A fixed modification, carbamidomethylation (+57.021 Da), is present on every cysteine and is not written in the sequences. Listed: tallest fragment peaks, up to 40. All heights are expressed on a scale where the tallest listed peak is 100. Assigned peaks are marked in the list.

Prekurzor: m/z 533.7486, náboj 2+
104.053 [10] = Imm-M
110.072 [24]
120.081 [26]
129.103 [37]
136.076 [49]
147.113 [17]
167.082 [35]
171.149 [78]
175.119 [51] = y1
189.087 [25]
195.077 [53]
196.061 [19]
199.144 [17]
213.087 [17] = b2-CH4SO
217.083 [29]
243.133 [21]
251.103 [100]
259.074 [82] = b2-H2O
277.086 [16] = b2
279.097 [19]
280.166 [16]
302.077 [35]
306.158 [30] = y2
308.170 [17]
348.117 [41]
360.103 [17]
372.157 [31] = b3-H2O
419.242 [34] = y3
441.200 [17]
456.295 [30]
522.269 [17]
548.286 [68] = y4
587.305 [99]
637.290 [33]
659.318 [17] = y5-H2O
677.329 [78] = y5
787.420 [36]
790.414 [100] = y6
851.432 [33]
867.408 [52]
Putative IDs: {"EM(+15.99)LEEIMR": "99%"}
Modified residues: oxidation on M2 | Chemical formula: C43H75N11O16S2 | Calculated monoisotopic mass: 1065.4835 Da | Error: -0.8 ppm | Cleavages seen: 6 of 7 | Measured neutral mass: 1065.483 Da | Stretches of unproven order: E1-M2

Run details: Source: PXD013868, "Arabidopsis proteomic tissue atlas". Organism(s): Arabidopsis thaliana. Experimental condition: strain: Columbia-0; genotype: wild type. The protease used was trypsin. Run on Q Exactive HF, fragmented with HCD.